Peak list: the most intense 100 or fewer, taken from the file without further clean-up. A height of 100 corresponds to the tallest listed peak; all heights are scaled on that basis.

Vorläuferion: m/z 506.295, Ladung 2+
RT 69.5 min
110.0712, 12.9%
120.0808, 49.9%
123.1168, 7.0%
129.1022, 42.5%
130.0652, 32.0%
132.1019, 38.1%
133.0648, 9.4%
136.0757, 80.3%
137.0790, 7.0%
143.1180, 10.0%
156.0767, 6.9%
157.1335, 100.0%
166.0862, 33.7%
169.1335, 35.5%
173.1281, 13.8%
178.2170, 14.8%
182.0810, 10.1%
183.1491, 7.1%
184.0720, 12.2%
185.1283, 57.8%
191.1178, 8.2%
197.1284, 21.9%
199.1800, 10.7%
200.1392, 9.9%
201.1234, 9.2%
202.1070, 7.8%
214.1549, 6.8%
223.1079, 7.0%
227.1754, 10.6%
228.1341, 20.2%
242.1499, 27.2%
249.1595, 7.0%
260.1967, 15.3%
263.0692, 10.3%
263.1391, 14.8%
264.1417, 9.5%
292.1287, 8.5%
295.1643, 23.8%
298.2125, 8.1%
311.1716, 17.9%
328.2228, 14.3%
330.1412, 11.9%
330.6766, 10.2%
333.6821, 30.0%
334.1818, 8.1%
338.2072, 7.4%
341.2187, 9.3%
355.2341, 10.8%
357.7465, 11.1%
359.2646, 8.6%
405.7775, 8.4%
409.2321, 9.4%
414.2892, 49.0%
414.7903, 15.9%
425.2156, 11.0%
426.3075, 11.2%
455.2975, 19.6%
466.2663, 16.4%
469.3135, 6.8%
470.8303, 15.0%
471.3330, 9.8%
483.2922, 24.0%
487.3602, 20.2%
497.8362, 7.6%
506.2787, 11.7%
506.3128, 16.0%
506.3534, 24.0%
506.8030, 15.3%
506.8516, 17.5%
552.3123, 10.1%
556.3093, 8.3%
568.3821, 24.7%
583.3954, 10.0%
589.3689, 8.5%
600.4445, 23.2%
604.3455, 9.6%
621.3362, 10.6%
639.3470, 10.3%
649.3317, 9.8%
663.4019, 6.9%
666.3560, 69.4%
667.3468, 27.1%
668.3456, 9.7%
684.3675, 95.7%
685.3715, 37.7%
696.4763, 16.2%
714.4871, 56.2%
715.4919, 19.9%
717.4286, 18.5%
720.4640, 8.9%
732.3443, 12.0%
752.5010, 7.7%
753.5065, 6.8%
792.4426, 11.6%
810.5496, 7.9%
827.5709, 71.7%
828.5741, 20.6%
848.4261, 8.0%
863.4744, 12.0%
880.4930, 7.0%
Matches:
- QLLQSNPVL, probability 95%
Calculated monoisotopic mass: 1010.5760 Da
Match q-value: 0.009
Measured neutral mass: 1010.575 Da
Residues whose order the peaks leave open: Q1-L2, S5-N6, P7-V8
Fragment matches:
y1 132.1019
y3 328.2228
b2 242.1499
b3 355.2341
b4 483.2922
b6 684.3675
b8 880.4930
y6-H2O 639.3470
b3-NH3 338.2072
b4-NH3 466.2663
b5-H2O 552.3123
b6-H2O 666.3560
b6-NH3 667.3468
a2 214.1549
a4 455.2975
int NPV 311.1716
int QSN 330.1412
b6-NH3 13C 668.3456
b6 13C 685.3715
Apparently also in the isolation window: ALLNIKVKL (2+), giving b2 185.1283, y2 260.1967, b3 298.2125, y3 359.2646, y4 487.3602, y5 600.4445, y6 714.4871, b7 752.5010, y7 827.5709

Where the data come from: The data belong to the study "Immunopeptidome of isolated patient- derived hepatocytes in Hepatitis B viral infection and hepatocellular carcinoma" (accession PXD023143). The biological material was derived from Homo sapiens. Conditions of this sample: extract: HLA-I bound peptides (immunoprecipitation). Digestion: none; peptides measured without protease treatment. The spectra come from Orbitrap Fusion Lumos, and fragmentation was by HCD.